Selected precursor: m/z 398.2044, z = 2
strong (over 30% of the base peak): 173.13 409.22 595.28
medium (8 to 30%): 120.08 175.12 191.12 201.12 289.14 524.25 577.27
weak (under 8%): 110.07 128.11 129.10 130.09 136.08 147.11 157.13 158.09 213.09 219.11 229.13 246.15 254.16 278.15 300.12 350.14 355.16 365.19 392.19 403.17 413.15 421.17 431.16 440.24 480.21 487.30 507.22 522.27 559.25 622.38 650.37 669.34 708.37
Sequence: SLADYAR
Est. probability: 99%
Could also be: none close
Mods: none
Monoisotopic mass: 794.3923 Da
Error: +2.5 ppm
Explained intensity: 70%
Source protein: Glycoside hydrolase family 31 (Amuc_1008, B2UQU9)
Protein's organism: Akkermansia muciniphila
Peaks accounted for:
136.08  immonium Y
158.09  y1-NH3
173.13  a2
175.12  y1
201.12  b2
229.13  y2-NH3
246.15  y2
350.14  int. ADY
392.19  y3-NH3
409.22  y3
421.17  int. ADYA
507.22  y4-NH3
524.25  y4
595.28  y5
708.37  y6

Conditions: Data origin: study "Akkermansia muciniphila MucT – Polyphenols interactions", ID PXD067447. The sample was taken from Akkermansia muciniphila ATCC BAA-835. Sample details: strain: MucT (ATCC BAA-835); material: cells; medium: basal medium; treatment: vehicle control; time: 21 h. Enzyme used for proteolysis: trypsin. Precursors were fragmented using HCD; instrument: Orbitrap Exploris 480.